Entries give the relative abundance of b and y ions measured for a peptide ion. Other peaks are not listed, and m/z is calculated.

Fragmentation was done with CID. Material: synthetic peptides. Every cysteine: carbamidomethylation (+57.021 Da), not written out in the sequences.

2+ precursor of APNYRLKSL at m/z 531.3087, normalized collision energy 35
169.097 2 b2
219.134 13 y2
283.140 1 b3
347.229 4 y3
390.242 1 y6²⁺
422.245 64 b7²⁺
446.203 2 b4
447.264 35 y7²⁺
460.313 5 y4
465.761 59 b8²⁺
495.790 100 y8²⁺
602.305 8 b5
616.414 8 y5
715.389 11 b6
779.477 12 y6
843.484 34 b7
893.520 18 y7

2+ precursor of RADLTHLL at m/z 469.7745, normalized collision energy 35
245.186 8 y2
343.172 6 b3
347.685 100 b6²⁺
382.245 5 y3
404.227 76 b7²⁺
456.257 2 b4
557.304 13 b5
596.377 3 y5
694.363 33 b6
807.447 1 b7

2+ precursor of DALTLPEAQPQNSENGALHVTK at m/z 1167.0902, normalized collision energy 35
347.229 1 y3
401.203 3 b4
484.288 5 y4
514.287 4 b5
597.372 5 y5
697.855 2 y13²⁺
725.430 6 y7
740.383 1 b7
761.884 1 y14²⁺
797.403 3 y15²⁺
811.420 4 b8
839.473 6 y8
910.450 96 y17²⁺
939.478 9 b9
966.992 24 y18²⁺
968.516 8 y9
1017.516 15 y19²⁺
1036.531 2 b10
1043.514 2 b20²⁺
1055.548 8 y10
1074.058 11 y20²⁺
1094.037 3 b21²⁺
1109.577 19 y21²⁺
1297.650 1 y12
1394.702 100 y13
1522.761 8 y14
1593.798 10 y15
1722.841 2 y16
1736.809 1 b17
1819.893 45 y17
1849.893 1 b18
1932.977 2 y18
1986.952 2 b19

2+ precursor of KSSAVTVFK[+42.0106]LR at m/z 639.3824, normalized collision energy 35
216.134 4 b2
288.203 21 y2
303.166 3 b3
374.203 4 b4
403.250 2 y6²⁺
410.732 2 b8²⁺
452.784 3 y7²⁺
458.309 11 y3
473.272 21 b5
488.303 9 y8²⁺
495.785 2 b9²⁺
531.819 1 y9²⁺
574.320 11 b6
575.335 3 y10²⁺
605.377 43 y4
673.388 13 b7
704.445 25 y5
805.493 100 y6
820.456 5 b8
904.561 36 y7
975.599 14 y8
990.562 30 b9
1062.631 33 y9
1103.646 10 b10
1149.663 66 y10

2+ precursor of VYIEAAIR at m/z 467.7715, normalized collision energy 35
175.119 4 y1
263.139 53 b2
288.203 6 y2
336.706 12 y6²⁺
359.240 8 y3
376.223 18 b3
418.237 2 y7²⁺
430.277 14 y4
505.266 6 b4
559.320 35 y5
576.303 6 b5
647.340 4 b6
672.404 100 y6
760.424 4 b7
835.467 4 y7

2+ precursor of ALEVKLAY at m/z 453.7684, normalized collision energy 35
182.081 29 y1
185.128 38 b2
253.118 8 y2
314.171 12 b3
361.708 7 y6²⁺
363.231 12 b7²⁺
366.202 2 y3
413.239 8 b4
418.250 7 y7²⁺
494.297 12 y4
541.334 2 b5
593.366 33 y5
654.419 5 b6
722.408 100 y6
725.456 55 b7

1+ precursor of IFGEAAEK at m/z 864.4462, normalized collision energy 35
261.160 3 b2
276.155 8 y2
318.181 4 b3
347.193 37 y3
418.230 77 y4
447.224 9 b4
518.261 14 b5
547.272 12 y5
589.298 37 b6
604.294 100 y6
718.341 53 b7
751.362 34 y7

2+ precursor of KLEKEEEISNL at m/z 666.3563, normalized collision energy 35
242.186 3 b2
246.145 7 y2
333.177 16 y3
371.229 13 b3
443.729 3 b7²⁺
446.261 7 y4
499.324 11 b4
500.271 21 b8²⁺
543.787 16 b9²⁺
575.304 7 y5
600.809 41 b10²⁺
628.366 8 b5
704.346 4 y6
757.409 20 b6
833.389 3 y7
886.452 31 b7
961.484 12 y8
999.536 100 b8
1086.568 40 b9
1090.526 16 y9
1200.611 3 b10
1203.610 24 y10

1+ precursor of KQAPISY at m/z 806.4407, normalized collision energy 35
257.161 2 b2
269.113 8 y2
328.198 33 b3
382.197 5 y3
479.250 100 y4
538.335 38 b5
550.287 91 y5
625.367 72 b6
678.346 14 y6

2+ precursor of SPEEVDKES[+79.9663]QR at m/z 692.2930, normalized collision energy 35
303.178 44 y2
314.135 8 b3
443.177 32 b4
470.176 42 y3
471.208 6 y7²⁺
535.729 4 y8²⁺
542.246 100 b5
599.219 16 y4
600.251 62 y9²⁺
605.237 12 b10²⁺
657.273 74 b6
727.313 68 y5
785.368 17 b7
842.340 40 y6
914.410 40 b8
941.409 20 y7
1070.451 14 y8
1081.409 2 b9
1199.494 10 y9
1209.467 3 b10

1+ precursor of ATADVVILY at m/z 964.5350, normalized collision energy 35
359.156 1 b4
408.249 2 y3
458.225 4 b5
507.318 3 y4
557.293 14 b6
606.386 2 y5
670.377 36 b7
721.413 2 y6
783.461 100 b8
792.450 1 y7

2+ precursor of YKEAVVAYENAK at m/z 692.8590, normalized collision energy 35
218.150 3 y2
292.166 20 b2
332.193 7 y3
421.208 21 b3
461.235 9 y4
462.745 2 b8²⁺
492.245 12 b4
527.266 3 b9²⁺
591.314 58 b5
611.327 17 y11²⁺
619.806 3 b11²⁺
624.299 28 y5
761.419 25 b7
794.404 95 y7
893.473 37 y8
924.483 13 b8
964.510 48 y9
1053.525 11 b9
1093.552 100 y10
1167.568 3 b10
1221.647 1 y11
1238.605 7 b11